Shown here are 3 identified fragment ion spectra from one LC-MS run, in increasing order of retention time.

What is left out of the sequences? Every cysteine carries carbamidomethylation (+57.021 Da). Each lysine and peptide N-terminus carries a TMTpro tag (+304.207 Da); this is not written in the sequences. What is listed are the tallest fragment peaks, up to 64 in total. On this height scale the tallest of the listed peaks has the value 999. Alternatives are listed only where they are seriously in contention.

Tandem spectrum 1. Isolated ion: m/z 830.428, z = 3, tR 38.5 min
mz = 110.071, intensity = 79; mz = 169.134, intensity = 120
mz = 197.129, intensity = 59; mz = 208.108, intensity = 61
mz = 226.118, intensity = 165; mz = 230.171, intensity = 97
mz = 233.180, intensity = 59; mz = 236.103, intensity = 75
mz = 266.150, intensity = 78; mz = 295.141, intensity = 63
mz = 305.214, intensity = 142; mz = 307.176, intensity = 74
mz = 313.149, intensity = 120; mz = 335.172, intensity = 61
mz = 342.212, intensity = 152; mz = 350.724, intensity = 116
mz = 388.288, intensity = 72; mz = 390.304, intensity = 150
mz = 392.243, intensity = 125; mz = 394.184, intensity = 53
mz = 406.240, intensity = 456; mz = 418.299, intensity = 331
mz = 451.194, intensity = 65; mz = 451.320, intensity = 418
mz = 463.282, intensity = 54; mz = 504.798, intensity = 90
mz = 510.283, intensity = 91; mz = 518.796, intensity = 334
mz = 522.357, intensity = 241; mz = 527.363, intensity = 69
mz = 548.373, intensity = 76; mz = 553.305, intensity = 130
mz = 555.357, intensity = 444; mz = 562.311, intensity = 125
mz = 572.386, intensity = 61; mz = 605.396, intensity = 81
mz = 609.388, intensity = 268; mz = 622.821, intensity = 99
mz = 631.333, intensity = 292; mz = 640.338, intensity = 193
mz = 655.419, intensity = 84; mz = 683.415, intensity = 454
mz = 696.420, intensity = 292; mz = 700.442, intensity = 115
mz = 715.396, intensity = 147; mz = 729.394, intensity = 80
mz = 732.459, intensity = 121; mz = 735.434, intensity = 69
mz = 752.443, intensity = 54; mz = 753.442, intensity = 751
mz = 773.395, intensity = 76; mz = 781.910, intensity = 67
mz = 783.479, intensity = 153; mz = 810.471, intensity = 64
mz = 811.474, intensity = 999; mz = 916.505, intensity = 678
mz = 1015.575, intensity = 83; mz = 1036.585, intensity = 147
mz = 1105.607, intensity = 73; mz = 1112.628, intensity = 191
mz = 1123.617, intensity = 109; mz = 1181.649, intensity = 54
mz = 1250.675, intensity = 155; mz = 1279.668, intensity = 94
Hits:
  IHQQPQSSS[Phospho]PVYGSSAK (90%)
  IHQQPQSS[Phospho]SPVYGSSAK (10%)
Too few site-determining ions to place the modification firmly.
Mods: phosphorylation on S9; Matched intensity: 77%; Source protein: Paxillin (PXN, P49023); Species: Homo sapiens
Identified fragments (best match):
mz = 110.071, intensity = 79, label = imm. H; mz = 169.134, intensity = 120, label = int PV-CO
mz = 197.129, intensity = 59, label = int PV; mz = 208.108, intensity = 61, label = unassigned
mz = 226.118, intensity = 165, label = int QP; mz = 230.171, intensity = 97, label = unassigned
mz = 233.180, intensity = 59, label = unassigned; mz = 236.103, intensity = 75, label = unassigned
mz = 266.150, intensity = 78, label = unassigned; mz = 295.141, intensity = 63, label = int PQS-H2O
mz = 305.214, intensity = 142, label = intact tag; mz = 307.176, intensity = 74, label = unassigned
mz = 313.149, intensity = 120, label = int PQS; mz = 335.172, intensity = 61, label = unassigned
mz = 342.212, intensity = 152, label = b3^2; mz = 350.724, intensity = 116, label = unassigned
mz = 388.288, intensity = 72, label = unassigned; mz = 390.304, intensity = 150, label = a1
mz = 392.243, intensity = 125, label = unassigned; mz = 394.184, intensity = 53, label = int HQQ
mz = 406.240, intensity = 456, label = b4^2; mz = 418.299, intensity = 331, label = b1
mz = 451.194, intensity = 65, label = unassigned; mz = 451.320, intensity = 418, label = y1
mz = 463.282, intensity = 54, label = unassigned; mz = 504.798, intensity = 90, label = unassigned
mz = 510.283, intensity = 91, label = b6-NH3^2; mz = 518.796, intensity = 334, label = b6^2
mz = 522.357, intensity = 241, label = y2; mz = 527.363, intensity = 69, label = a2
mz = 548.373, intensity = 76, label = unassigned; mz = 553.305, intensity = 130, label = b7-H2O^2
mz = 555.357, intensity = 444, label = b2; mz = 562.311, intensity = 125, label = b7^2
mz = 572.386, intensity = 61, label = unassigned; mz = 605.396, intensity = 81, label = unassigned
mz = 609.388, intensity = 268, label = y3; mz = 622.821, intensity = 99, label = unassigned
mz = 631.333, intensity = 292, label = unassigned; mz = 640.338, intensity = 193, label = b9-H3PO4^2
mz = 655.419, intensity = 84, label = a3; mz = 683.415, intensity = 454, label = b3
mz = 696.420, intensity = 292, label = y4; mz = 700.442, intensity = 115, label = unassigned
mz = 715.396, intensity = 147, label = unassigned; mz = 729.394, intensity = 80, label = unassigned
mz = 732.459, intensity = 121, label = unassigned; mz = 735.434, intensity = 69, label = y5-H2O
mz = 752.443, intensity = 54, label = unassigned; mz = 753.442, intensity = 751, label = y5
mz = 773.395, intensity = 76, label = unassigned; mz = 781.910, intensity = 67, label = unassigned
mz = 783.479, intensity = 153, label = a4; mz = 810.471, intensity = 64, label = unassigned
mz = 811.474, intensity = 999, label = b4; mz = 916.505, intensity = 678, label = y6
mz = 1015.575, intensity = 83, label = y7; mz = 1036.585, intensity = 147, label = b6
mz = 1105.607, intensity = 73, label = b7-H2O; mz = 1112.628, intensity = 191, label = y8
mz = 1123.617, intensity = 109, label = b7; mz = 1181.649, intensity = 54, label = y9-H3PO4
mz = 1250.675, intensity = 155, label = unassigned; mz = 1279.668, intensity = 94, label = b9-H3PO4

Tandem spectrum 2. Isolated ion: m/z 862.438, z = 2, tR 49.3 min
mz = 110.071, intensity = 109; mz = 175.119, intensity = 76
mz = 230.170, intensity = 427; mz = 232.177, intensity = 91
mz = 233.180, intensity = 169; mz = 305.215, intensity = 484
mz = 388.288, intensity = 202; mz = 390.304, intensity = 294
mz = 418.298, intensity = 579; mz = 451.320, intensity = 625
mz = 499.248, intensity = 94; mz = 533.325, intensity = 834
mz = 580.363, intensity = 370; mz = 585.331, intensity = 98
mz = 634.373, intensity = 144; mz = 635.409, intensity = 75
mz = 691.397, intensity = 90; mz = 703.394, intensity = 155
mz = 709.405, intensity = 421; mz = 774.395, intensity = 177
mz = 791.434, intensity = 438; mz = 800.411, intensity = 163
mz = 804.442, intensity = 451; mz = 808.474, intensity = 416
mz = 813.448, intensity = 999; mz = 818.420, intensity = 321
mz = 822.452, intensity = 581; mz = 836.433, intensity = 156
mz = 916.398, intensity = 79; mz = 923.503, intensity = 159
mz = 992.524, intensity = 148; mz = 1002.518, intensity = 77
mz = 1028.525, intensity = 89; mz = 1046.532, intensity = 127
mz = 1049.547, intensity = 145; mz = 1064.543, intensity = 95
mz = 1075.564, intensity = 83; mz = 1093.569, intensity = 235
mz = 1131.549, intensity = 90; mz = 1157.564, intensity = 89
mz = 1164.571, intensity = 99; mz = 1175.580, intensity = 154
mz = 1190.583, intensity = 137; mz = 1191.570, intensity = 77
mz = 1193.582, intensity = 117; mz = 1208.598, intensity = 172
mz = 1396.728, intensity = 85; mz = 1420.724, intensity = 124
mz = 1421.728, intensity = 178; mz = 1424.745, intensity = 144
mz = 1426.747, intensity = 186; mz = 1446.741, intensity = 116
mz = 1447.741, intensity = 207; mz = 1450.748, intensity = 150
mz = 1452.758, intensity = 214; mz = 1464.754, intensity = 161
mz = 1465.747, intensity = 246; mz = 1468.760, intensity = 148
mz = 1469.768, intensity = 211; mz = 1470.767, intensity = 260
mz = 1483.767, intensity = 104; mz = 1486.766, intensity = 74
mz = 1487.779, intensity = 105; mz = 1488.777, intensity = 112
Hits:
  IDTS[Phospho]DVEEK (99%)
Mods: phosphorylation on S4; Matched intensity: 48%; Source protein: Exosome complex component RRP45 (EXOSC9, Q06265); Species: Homo sapiens
Identified fragments:
mz = 110.071, intensity = 109, label = unassigned; mz = 175.119, intensity = 76, label = unassigned
mz = 230.170, intensity = 427, label = unassigned; mz = 232.177, intensity = 91, label = unassigned
mz = 233.180, intensity = 169, label = unassigned; mz = 305.215, intensity = 484, label = intact tag
mz = 388.288, intensity = 202, label = unassigned; mz = 390.304, intensity = 294, label = a1
mz = 418.298, intensity = 579, label = b1; mz = 451.320, intensity = 625, label = y1
mz = 499.248, intensity = 94, label = unassigned; mz = 533.325, intensity = 834, label = b2
mz = 580.363, intensity = 370, label = y2; mz = 585.331, intensity = 98, label = unassigned
mz = 634.373, intensity = 144, label = b3; mz = 635.409, intensity = 75, label = unassigned
mz = 691.397, intensity = 90, label = y3-H2O; mz = 703.394, intensity = 155, label = b4-H3PO4
mz = 709.405, intensity = 421, label = y3; mz = 774.395, intensity = 177, label = unassigned
mz = 791.434, intensity = 438, label = unassigned; mz = 800.411, intensity = 163, label = unassigned
mz = 804.442, intensity = 451, label = unassigned; mz = 808.474, intensity = 416, label = y4
mz = 813.448, intensity = 999, label = prec-H3PO4^2; mz = 818.420, intensity = 321, label = b5-H3PO4
mz = 822.452, intensity = 581, label = unassigned; mz = 836.433, intensity = 156, label = unassigned
mz = 916.398, intensity = 79, label = b5; mz = 923.503, intensity = 159, label = y5
mz = 992.524, intensity = 148, label = y6-H3PO4; mz = 1002.518, intensity = 77, label = unassigned
mz = 1028.525, intensity = 89, label = unassigned; mz = 1046.532, intensity = 127, label = b7-H3PO4
mz = 1049.547, intensity = 145, label = unassigned; mz = 1064.543, intensity = 95, label = unassigned
mz = 1075.564, intensity = 83, label = unassigned; mz = 1093.569, intensity = 235, label = y7-H3PO4
mz = 1131.549, intensity = 90, label = unassigned; mz = 1157.564, intensity = 89, label = unassigned
mz = 1164.571, intensity = 99, label = unassigned; mz = 1175.580, intensity = 154, label = b8-H3PO4
mz = 1190.583, intensity = 137, label = unassigned; mz = 1191.570, intensity = 77, label = unassigned
mz = 1193.582, intensity = 117, label = unassigned; mz = 1208.598, intensity = 172, label = y8-H3PO4
mz = 1396.728, intensity = 85, label = unassigned; mz = 1420.724, intensity = 124, label = unassigned
mz = 1421.728, intensity = 178, label = unassigned; mz = 1424.745, intensity = 144, label = unassigned
mz = 1426.747, intensity = 186, label = unassigned; mz = 1446.741, intensity = 116, label = unassigned
mz = 1447.741, intensity = 207, label = unassigned; mz = 1450.748, intensity = 150, label = unassigned
mz = 1452.758, intensity = 214, label = unassigned; mz = 1464.754, intensity = 161, label = unassigned
mz = 1465.747, intensity = 246, label = unassigned; mz = 1468.760, intensity = 148, label = unassigned
mz = 1469.768, intensity = 211, label = unassigned; mz = 1470.767, intensity = 260, label = unassigned
mz = 1483.767, intensity = 104, label = unassigned; mz = 1486.766, intensity = 74, label = unassigned
mz = 1487.779, intensity = 105, label = unassigned; mz = 1488.777, intensity = 112, label = unassigned

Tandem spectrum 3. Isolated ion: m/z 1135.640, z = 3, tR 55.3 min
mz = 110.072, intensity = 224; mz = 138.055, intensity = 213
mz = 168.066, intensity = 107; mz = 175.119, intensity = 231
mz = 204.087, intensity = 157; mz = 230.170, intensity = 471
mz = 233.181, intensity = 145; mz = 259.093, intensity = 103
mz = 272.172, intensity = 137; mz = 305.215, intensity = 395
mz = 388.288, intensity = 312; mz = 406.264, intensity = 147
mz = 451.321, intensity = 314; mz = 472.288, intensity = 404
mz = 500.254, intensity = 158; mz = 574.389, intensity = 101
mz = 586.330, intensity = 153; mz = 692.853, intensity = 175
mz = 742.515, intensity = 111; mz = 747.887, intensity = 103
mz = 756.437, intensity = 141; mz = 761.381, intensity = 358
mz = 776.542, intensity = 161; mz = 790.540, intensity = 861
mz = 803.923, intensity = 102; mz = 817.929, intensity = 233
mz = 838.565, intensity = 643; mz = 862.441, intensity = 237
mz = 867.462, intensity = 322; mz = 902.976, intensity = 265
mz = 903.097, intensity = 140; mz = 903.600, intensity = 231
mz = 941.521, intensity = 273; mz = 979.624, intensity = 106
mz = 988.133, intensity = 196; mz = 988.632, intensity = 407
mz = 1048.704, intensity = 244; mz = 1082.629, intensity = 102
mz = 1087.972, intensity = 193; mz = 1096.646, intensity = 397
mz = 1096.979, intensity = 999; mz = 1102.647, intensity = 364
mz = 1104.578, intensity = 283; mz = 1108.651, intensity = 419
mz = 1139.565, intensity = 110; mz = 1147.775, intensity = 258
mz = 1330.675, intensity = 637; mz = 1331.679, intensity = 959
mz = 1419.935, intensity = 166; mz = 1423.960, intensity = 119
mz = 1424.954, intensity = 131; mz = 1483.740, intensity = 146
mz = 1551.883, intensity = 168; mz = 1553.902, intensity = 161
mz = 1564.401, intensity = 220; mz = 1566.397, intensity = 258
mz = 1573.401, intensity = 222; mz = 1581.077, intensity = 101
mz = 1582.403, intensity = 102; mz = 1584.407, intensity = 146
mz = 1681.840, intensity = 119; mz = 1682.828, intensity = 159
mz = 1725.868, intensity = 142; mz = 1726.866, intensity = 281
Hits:
  TKPIVKPQTS[Phospho]PEYGQGINPISR at M+2 (95%)
  TKPIVKPQT[Phospho]SPEYGQGINPISR at M+2 (5%)
Too few site-determining ions to place the modification firmly.
Mods: phosphorylation on S10; Matched intensity: 46%; Source protein: Double-stranded RNA-binding protein Staufen homolog 1 (STAU1, O95793); Species: Homo sapiens
Identified fragments (best match):
mz = 110.072, intensity = 224, label = unassigned; mz = 138.055, intensity = 213, label = unassigned
mz = 168.066, intensity = 107, label = unassigned; mz = 175.119, intensity = 231, label = y1
mz = 204.087, intensity = 157, label = unassigned; mz = 230.170, intensity = 471, label = unassigned
mz = 233.181, intensity = 145, label = unassigned; mz = 259.093, intensity = 103, label = unassigned
mz = 272.172, intensity = 137, label = unassigned; mz = 305.215, intensity = 395, label = intact tag
mz = 388.288, intensity = 312, label = unassigned; mz = 406.264, intensity = 147, label = b1
mz = 451.321, intensity = 314, label = unassigned; mz = 472.288, intensity = 404, label = y4
mz = 500.254, intensity = 158, label = unassigned; mz = 574.389, intensity = 101, label = b5^2
mz = 586.330, intensity = 153, label = y5; mz = 692.853, intensity = 175, label = unassigned
mz = 742.515, intensity = 111, label = int KPIV; mz = 747.887, intensity = 103, label = unassigned
mz = 756.437, intensity = 141, label = y7; mz = 761.381, intensity = 358, label = unassigned
mz = 776.542, intensity = 161, label = unassigned; mz = 790.540, intensity = 861, label = b6^2
mz = 803.923, intensity = 102, label = unassigned; mz = 817.929, intensity = 233, label = unassigned
mz = 838.565, intensity = 643, label = b2; mz = 862.441, intensity = 237, label = unassigned
mz = 867.462, intensity = 322, label = y8-NH3; mz = 902.976, intensity = 265, label = unassigned
mz = 903.097, intensity = 140, label = b8^2; mz = 903.600, intensity = 231, label = b8^2 M+1
mz = 941.521, intensity = 273, label = y9; mz = 979.624, intensity = 106, label = unassigned
mz = 988.133, intensity = 196, label = b10-H3PO4^2; mz = 988.632, intensity = 407, label = b10-H3PO4^2 M+1
mz = 1048.704, intensity = 244, label = b4; mz = 1082.629, intensity = 102, label = unassigned
mz = 1087.972, intensity = 193, label = unassigned; mz = 1096.646, intensity = 397, label = unassigned
mz = 1096.979, intensity = 999, label = unassigned; mz = 1102.647, intensity = 364, label = unassigned
mz = 1104.578, intensity = 283, label = y10; mz = 1108.651, intensity = 419, label = unassigned
mz = 1139.565, intensity = 110, label = unassigned; mz = 1147.775, intensity = 258, label = b5
mz = 1330.675, intensity = 637, label = y12; mz = 1331.679, intensity = 959, label = y12 M+1
mz = 1419.935, intensity = 166, label = unassigned; mz = 1423.960, intensity = 119, label = unassigned
mz = 1424.954, intensity = 131, label = unassigned; mz = 1483.740, intensity = 146, label = unassigned
mz = 1551.883, intensity = 168, label = unassigned; mz = 1553.902, intensity = 161, label = unassigned
mz = 1564.401, intensity = 220, label = unassigned; mz = 1566.397, intensity = 258, label = unassigned
mz = 1573.401, intensity = 222, label = unassigned; mz = 1581.077, intensity = 101, label = unassigned
mz = 1582.403, intensity = 102, label = unassigned; mz = 1584.407, intensity = 146, label = unassigned
mz = 1681.840, intensity = 119, label = unassigned; mz = 1682.828, intensity = 159, label = unassigned
mz = 1725.868, intensity = 142, label = y16-H3PO4; mz = 1726.866, intensity = 281, label = y16-H3PO4 M+1

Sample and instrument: Species of origin: Homo sapiens. Experimental condition: strain: HEC-50B; material: cells; time: 12 days culture; extract: phosphopeptides (Fe-NTA enrichment); mixed conditions: wild type and MAPK14 knockout, 2D monolayer and 3D spheroid; fraction: 1. Digestion enzyme: trypsin. Which instrument and fragmentation? Orbitrap Exploris 480 and HCD.